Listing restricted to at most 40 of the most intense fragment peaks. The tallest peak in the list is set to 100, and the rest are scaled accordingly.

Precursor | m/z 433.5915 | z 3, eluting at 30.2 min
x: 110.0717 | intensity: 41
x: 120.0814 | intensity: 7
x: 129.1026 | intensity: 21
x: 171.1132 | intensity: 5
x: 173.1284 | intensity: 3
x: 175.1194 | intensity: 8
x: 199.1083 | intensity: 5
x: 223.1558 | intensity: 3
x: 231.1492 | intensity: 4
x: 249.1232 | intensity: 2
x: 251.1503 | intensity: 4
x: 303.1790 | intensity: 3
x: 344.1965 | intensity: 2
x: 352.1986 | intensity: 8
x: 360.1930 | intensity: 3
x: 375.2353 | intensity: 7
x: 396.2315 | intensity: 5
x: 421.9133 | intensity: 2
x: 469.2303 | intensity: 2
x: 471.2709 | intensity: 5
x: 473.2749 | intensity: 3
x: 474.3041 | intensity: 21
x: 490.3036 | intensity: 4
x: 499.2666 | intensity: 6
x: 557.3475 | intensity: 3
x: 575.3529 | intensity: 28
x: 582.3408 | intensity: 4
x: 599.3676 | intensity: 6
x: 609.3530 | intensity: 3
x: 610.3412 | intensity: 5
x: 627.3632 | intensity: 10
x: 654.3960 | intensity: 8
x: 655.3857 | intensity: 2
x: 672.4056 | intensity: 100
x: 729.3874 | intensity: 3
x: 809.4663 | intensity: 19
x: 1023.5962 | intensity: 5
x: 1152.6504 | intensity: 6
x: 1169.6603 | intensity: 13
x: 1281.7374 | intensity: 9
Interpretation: KFTLHPTVSLR
Estimated confidence: confident
Also possible: n/a
Mods: none
Formula: C60H99N17O15
Theoretical neutral mass: 1297.7507 Da
Cleavages seen: 7 of 10
Source protein: Peroxisomal ATPase PEX6 (SMACR_01643, A0A8S9A059)
Taxon: Sordaria macrospora
Stretches of unproven order: K1-F2, T3-L4, S9-L10
Explained peaks:
175.12: y(1)+
375.24: y(3)+
474.30: y(4)+
575.35: y(5)+
672.41: y(6)+
809.47: y(7)+
1023.60: y(9)+
490.30: b(4)+
627.36: b(5)+
557.35: y(5)-H2O+
654.40: y(6)-H2O+
396.23: y(7)-H2O++
1152.65: y(10)-H2O+
360.19: b(3)-NH3+
473.27: b(4)-NH3+
609.35: b(5)-H2O+
610.34: b(5)-NH3+
599.37: a(5)+
171.11: internal PT-CO
199.11: internal PT
223.16: internal LH-CO
249.12: internal FT
251.15: internal LH
352.20: internal TLH
499.27: internal FTLH
110.07: immonium H
120.08: immonium F

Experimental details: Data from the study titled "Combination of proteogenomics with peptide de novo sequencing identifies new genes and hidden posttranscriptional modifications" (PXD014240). Taxonomy: Sordaria macrospora. The proteins underwent trypsin digestion.